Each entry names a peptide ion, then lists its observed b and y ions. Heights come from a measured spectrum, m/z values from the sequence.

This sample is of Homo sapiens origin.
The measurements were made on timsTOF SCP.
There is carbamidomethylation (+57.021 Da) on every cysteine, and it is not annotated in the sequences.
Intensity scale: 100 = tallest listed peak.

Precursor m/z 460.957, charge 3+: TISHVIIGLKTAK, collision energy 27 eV
215.139, Intensität 6 b2+
319.198, Intensität 29 y3+
411.248, Intensität 28 b8++
439.230, Intensität 41 b4+
447.293, Intensität 37 y4+
471.821, Intensität 12 y9++
538.298, Intensität 57 b5+
540.350, Intensität 61 y10++
560.377, Intensität 15 y5+
582.361, Intensität 48 b11++
583.866, Intensität 100 y11++
617.398, Intensität 76 y6+
640.408, Intensität 11 y12++
651.382, Intensität 6 b6+
730.482, Intensität 19 y7+
821.488, Intensität 21 b8+
843.566, Intensität 32 y8+

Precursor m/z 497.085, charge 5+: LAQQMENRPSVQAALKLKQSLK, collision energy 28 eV
347.229, Intensität 78 y3+
422.784, Intensität 74 y7++
441.246, Intensität 44 b4+
475.287, Intensität 51 y4+
479.326, Intensität 69 y8++
514.845, Intensität 82 y9++
550.364, Intensität 100 y10++
603.382, Intensität 24 y5+
716.466, Intensität 68 y6+
727.364, Intensität 35 b13++
844.561, Intensität 34 y7+
955.563, Intensität 58 y17++
1028.683, Intensität 52 y9+

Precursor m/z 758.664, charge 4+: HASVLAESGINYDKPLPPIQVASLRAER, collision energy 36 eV
209.103, Intensität 37 b2+
296.135, Intensität 34 b3+
322.696, Intensität 37 y5++
354.687, Intensität 34 b7++
366.212, Intensität 51 y6++
375.199, Intensität 13 y3+
395.204, Intensität 44 b4+
483.256, Intensität 28 b10++
508.288, Intensität 37 b5+
515.294, Intensität 15 y9++
540.278, Intensität 41 b11++
571.836, Intensität 5 y10++
579.325, Intensität 22 b6+
620.362, Intensität 66 y11++
621.809, Intensität 53 b12++
668.888, Intensität 89 y12++
679.323, Intensität 36 b13++
708.367, Intensität 28 b7+
743.370, Intensität 24 b14++
773.957, Intensität 100 y14++
791.897, Intensität 24 b15++
795.400, Intensität 27 b8+
802.453, Intensität 36 y7+
838.004, Intensität 48 y15++
848.439, Intensität 44 b16++
852.421, Intensität 19 b9+
895.518, Intensität 14 y16++
896.965, Intensität 24 b17++
965.505, Intensität 20 b10+
977.049, Intensität 27 y17++
1079.548, Intensität 30 b11+
1336.770, Intensität 11 y12+
1357.638, Intensität 19 b13+

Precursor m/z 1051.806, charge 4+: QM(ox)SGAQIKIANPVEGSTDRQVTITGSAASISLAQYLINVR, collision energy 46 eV
274.187, Intensität 48 y2+
388.230, Intensität 100 y3+
389.235, Intensität 23 y6++
453.264, Intensität 59 y7++
501.314, Intensität 43 y4+
614.398, Intensität 54 y5+
619.250, Intensität 72 b6+
742.382, Intensität 50 b14++
759.936, Intensität 65 y14++
777.462, Intensität 69 y6+
860.429, Intensität 27 b8+
905.520, Intensität 42 y7+
922.446, Intensität 21 b18++
976.557, Intensität 33 y8+
1089.641, Intensität 41 y9+
1164.584, Intensität 47 b22++
1176.674, Intensität 40 y10+

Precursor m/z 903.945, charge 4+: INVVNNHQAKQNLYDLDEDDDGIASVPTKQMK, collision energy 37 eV
228.134, Intensität 28 b2+
278.153, Intensität 20 y2+
327.203, Intensität 21 b3+
366.707, Intensität 42 y6++
406.212, Intensität 23 y3+
416.241, Intensität 36 y7++
426.271, Intensität 19 b4+
459.758, Intensität 17 y8++
460.241, Intensität 19 b8++
495.276, Intensität 39 y9++
495.759, Intensität 31 b9++
534.307, Intensität 14 y4+
540.314, Intensität 31 b5+
551.818, Intensität 8 y10++
559.807, Intensität 28 b10++
580.329, Intensität 60 y11++
623.836, Intensität 16 b11++
635.354, Intensität 27 y5+
637.842, Intensität 44 y12++
680.858, Intensität 15 b12++
732.407, Intensität 100 y6+
737.400, Intensität 20 b13++
752.869, Intensität 20 y14++
791.416, Intensität 17 b7+
817.391, Intensität 4 y15++
818.931, Intensität 41 b14++
831.476, Intensität 8 y7+
874.904, Intensität 23 y16++
876.445, Intensität 31 b15++
918.508, Intensität 14 y8+
919.474, Intensität 4 b8+
931.446, Intensität 26 y17++
932.987, Intensität 18 b16++
988.959, Intensität 20 y18++
989.545, Intensität 27 y9+
990.500, Intensität 4 b17++
990.512, Intensität 18 b9+
1070.491, Intensität 32 y19++
1102.629, Intensität 16 y10+
1112.535, Intensität 9 b19++
1159.650, Intensität 4 y11+
1184.055, Intensität 19 y21++
1227.562, Intensität 27 b21++
1256.073, Intensität 26 b22++
1312.615, Intensität 21 b23++

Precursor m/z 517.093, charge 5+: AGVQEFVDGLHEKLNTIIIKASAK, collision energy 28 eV
305.182, Intensität 68 y3+
356.193, Intensität 41 b4+
376.219, Intensität 36 y4+
504.314, Intensität 62 y5+
577.285, Intensität 20 b11++
617.398, Intensität 100 y6+
650.422, Intensität 76 y12++
730.482, Intensität 45 y7+
843.566, Intensität 29 y8+

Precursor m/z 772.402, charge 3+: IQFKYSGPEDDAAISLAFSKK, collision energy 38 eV
242.150, Intensität 49 b2+
362.240, Intensität 67 y3+
389.218, Intensität 94 b3+
412.719, Intensität 43 b7++
447.276, Intensität 56 y8++
461.245, Intensität 54 b8++
509.308, Intensität 74 y4+
517.313, Intensität 58 b4+
518.313, Intensität 56 y10++
580.345, Intensität 28 y5+
583.280, Intensität 83 b10++
640.793, Intensität 41 b11++
676.312, Intensität 19 b12++
680.377, Intensität 28 b5+
693.429, Intensität 44 y6+
711.830, Intensität 61 b13++
746.388, Intensität 100 y14++
767.409, Intensität 50 b6+
768.372, Intensität 35 b14++
774.899, Intensität 39 y15++
780.461, Intensität 68 y7+
824.430, Intensität 16 b7+
868.430, Intensität 23 b16++
893.545, Intensität 19 y8+
899.947, Intensität 56 y17++
964.583, Intensität 31 y9+
1020.999, Intensität 45 b19++
1150.647, Intensität 8 y11+
1165.552, Intensität 18 b10+

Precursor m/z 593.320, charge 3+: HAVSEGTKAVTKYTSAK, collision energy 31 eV
209.103, Intensität 63 b2+
218.150, Intensität 22 y2+
262.627, Intensität 13 b5++
305.182, Intensität 50 y3+
308.172, Intensität 63 b3+
341.661, Intensität 11 b7++
349.198, Intensität 20 y6++
395.204, Intensität 47 b4+
399.721, Intensität 16 y7++
405.709, Intensität 19 b8++
406.230, Intensität 39 y4+
441.227, Intensität 86 b9++
449.256, Intensität 31 y8++
484.774, Intensität 21 y9++
490.762, Intensität 67 b10++
524.246, Intensität 39 b5+
541.285, Intensität 13 b11++
548.822, Intensität 34 y10++
569.293, Intensität 21 y5+
581.268, Intensität 40 b6+
599.346, Intensität 13 y11++
605.333, Intensität 23 b12++
627.856, Intensität 39 y12++
682.315, Intensität 17 b7+
686.865, Intensität 13 b13++
692.378, Intensität 16 y13++
697.388, Intensität 51 y6+
735.894, Intensität 37 y14++
737.388, Intensität 8 b14++
780.904, Intensität 14 b15++
785.428, Intensität 100 y15++
798.436, Intensität 44 y7+
810.410, Intensität 24 b8+
816.423, Intensität 25 b16++
820.946, Intensität 36 y16++
881.448, Intensität 7 b9+
897.504, Intensität 74 y8+
968.541, Intensität 34 y9+
980.516, Intensität 6 b10+
1081.564, Intensität 11 b11+
1096.636, Intensität 7 y10+
1197.684, Intensität 4 y11+
1209.659, Intensität 6 b12+
1254.705, Intensität 11 y12+
1470.780, Intensität 10 y14+

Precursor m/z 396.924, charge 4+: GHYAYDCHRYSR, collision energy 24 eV
354.143, Intensität 11 b6++
358.151, Intensität 67 b3+
359.691, Intensität 100 y5++
425.214, Intensität 63 y3+
429.188, Intensität 56 b4+
439.706, Intensität 80 y6++
497.220, Intensität 92 y7++
578.751, Intensität 90 y8++
581.315, Intensität 29 y4+
614.270, Intensität 87 y9++